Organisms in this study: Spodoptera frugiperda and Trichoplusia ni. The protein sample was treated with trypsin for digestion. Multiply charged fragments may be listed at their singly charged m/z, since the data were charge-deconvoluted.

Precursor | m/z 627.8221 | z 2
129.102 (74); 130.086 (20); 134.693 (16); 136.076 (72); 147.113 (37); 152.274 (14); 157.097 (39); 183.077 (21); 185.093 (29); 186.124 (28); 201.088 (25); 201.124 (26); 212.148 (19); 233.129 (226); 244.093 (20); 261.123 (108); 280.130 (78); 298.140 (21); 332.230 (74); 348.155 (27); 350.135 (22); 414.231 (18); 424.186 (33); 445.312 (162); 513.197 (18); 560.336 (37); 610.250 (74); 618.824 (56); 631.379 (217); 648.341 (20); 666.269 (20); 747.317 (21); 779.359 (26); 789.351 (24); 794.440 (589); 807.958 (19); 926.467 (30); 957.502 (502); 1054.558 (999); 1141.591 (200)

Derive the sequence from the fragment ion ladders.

Converting the precursor at m/z 627.8221 (2+) to neutral mass gives 1253.630 Da.

Stepping through the y ions from the C-terminus, beginning from water plus a proton (19.018):
y1 147.113: +128.095 = K
y3 332.230: +185.117 = possibly G + K (order not shown)
y4 445.312: +113.082 = L/I
y5 560.336: +115.024 = D
y6 631.379: +71.043 = A
y7 794.440: +163.061 = Y
y8 957.502: +163.062 = Y
y9 1054.558: +97.056 = P
y10 1141.591: +87.033 = S
Going from the last y ion to the whole peptide (MH+): 113.05 = A with the terminal +42.01

b series, N-terminal residue first, counted from a proton (1.007):
b2 201.088: +200.081 = possibly A + E (order not shown)
b3 298.140: +97.052 = P

Together the steps give [+42.0106]-ASPYYADL<185.117>K, with each open stretch written as its mass. L stands for leucine or isoleucine, which have the same mass.

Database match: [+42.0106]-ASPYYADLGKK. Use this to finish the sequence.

GK weighs 185.116, for the gap of 185.117.
The peptide's calculated mass is 1253.629 Da.

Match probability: 99%
Ion assignments: 1054.558 (y9), 794.440 (y7), 957.502 (y8), 233.129 (int(PY-CO)), 631.379 (y6), 1141.591 (y10), 445.312 (y4), 261.123 (int(PY)), 280.130 (b3-H2O), 129.102 (y1-H2O), 332.230 (y3), 610.250 (int(PYYAD)), 136.076 (imm. Y), 618.824 (precursor-H2O²⁺), 157.097 (int(SP-CO)), 560.336 (y5), 147.113 (y1), 424.186 (int(PYY)), 185.093 (int(SP)), 186.124 (int(GK)), 348.155 (int(SPY)), 201.088 (b2), 350.135 (int(YAD)), 183.077 (b2-H2O), 298.140 (b3), 130.086 (y1-NH3), 513.197 (int(YYAD))